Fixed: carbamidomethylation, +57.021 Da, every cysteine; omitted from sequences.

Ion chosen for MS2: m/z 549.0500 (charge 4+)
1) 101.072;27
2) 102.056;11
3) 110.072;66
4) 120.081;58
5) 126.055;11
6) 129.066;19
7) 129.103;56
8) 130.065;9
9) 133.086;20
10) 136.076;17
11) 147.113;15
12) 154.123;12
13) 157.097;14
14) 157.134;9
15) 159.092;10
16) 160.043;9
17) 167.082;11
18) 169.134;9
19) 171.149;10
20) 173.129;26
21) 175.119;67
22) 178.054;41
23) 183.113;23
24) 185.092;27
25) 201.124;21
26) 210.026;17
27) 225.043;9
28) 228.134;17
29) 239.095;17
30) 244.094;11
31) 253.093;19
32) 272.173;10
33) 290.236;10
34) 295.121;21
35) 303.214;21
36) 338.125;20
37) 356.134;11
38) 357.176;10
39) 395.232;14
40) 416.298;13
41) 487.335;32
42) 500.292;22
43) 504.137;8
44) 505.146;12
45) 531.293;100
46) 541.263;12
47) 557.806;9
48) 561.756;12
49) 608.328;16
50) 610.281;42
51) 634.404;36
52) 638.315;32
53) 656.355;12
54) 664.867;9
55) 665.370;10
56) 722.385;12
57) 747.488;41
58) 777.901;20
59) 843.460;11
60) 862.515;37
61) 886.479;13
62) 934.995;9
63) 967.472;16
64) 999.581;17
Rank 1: GAVPPSIQDLTDHDLFAIKR
Probability correct: 99%
Lower-ranked matches: none
Mods: none
Calculated monoisotopic mass: 2192.1590 Da
Mass error: +5.4 ppm
Intensity explained: 59%
Source protein: Splicing factor, arginine/serine-rich 19 (SCAF1, Q9H7N4)
Residues: 684-703
Order not fixed by the main ion series: G1-A2, S6-Q8
What each peak is:
101.072 → a2+
110.072 → imm(H)
120.081 → imm(F)
129.066 → b2+
157.097 → internal PS-CO
167.082 → internal PS-H2O
173.129 → internal SI-CO
175.119 → y1+
183.113 → internal SI-H2O
185.092 → internal PS
201.124 → internal SI
228.134 → b3+
244.094 → internal QD
253.093 → internal DH
303.214 → y2+
357.176 → internal IQD
395.232 → internal PPSI
416.298 → y3+
487.335 → y4+
500.292 → y8++
541.263 → internal PSIQD
557.806 → y9++
608.328 → y10++
634.404 → y5+
638.315 → internal PPSIQD
656.355 → y11-NH3++
664.867 → y11++
665.370 → y11++ isotope
722.385 → y12++
747.488 → y6+
777.901 → y13-NH3++
862.515 → y7+
886.479 → y15++
934.995 → y16++
999.581 → y8+

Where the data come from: The biological material was derived from Homo sapiens. Recorded for this sample: material: peripheral blood mononuclear cells; treatment: untreated control; extract: nuclear proteins; method: Q Exactive LC-MS/MS. Proteolytic enzyme: trypsin. Peptide fragmentation: HCD.